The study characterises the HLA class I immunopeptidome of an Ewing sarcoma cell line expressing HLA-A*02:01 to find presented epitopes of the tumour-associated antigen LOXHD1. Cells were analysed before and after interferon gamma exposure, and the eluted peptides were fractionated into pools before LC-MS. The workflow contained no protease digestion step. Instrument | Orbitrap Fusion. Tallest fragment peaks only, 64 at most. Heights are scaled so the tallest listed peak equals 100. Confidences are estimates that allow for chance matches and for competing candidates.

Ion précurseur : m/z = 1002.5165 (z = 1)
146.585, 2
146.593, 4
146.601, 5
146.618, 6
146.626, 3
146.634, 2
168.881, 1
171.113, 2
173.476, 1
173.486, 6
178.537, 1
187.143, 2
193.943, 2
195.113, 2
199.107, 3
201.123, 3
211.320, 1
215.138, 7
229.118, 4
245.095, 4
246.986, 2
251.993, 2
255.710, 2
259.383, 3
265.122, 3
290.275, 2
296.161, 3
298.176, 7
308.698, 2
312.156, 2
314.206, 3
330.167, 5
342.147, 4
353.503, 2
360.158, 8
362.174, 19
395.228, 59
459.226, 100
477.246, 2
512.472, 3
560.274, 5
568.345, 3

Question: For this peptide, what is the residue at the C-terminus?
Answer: Residue: valine (V).

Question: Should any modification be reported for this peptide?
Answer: Yes. Modification entry: oxidation on M8.

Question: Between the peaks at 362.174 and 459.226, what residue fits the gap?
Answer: The observed gap, 97.052, agrees with the residue mass of proline (P), 97.053.

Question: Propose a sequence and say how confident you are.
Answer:
* TIVETPPM(ox)V	98%

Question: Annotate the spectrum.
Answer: 459.226: y(4); 395.228: y(4)-CH4SO; 362.174: y(3); 298.176: y(3)-CH4SO; 215.138: b(2); 560.274: y(5); 330.167: int VET; 245.095: int PM(ox); 342.147: int PPM(ox); 229.118: int VE; 201.123: y(2)-CH4SO; 265.122: y(2); 296.161: int TPP; 199.107: int TP; 314.206: b(3); 171.113: int TP-CO; 195.113: int PP; 187.143: a(2); 312.156: int VET-H2O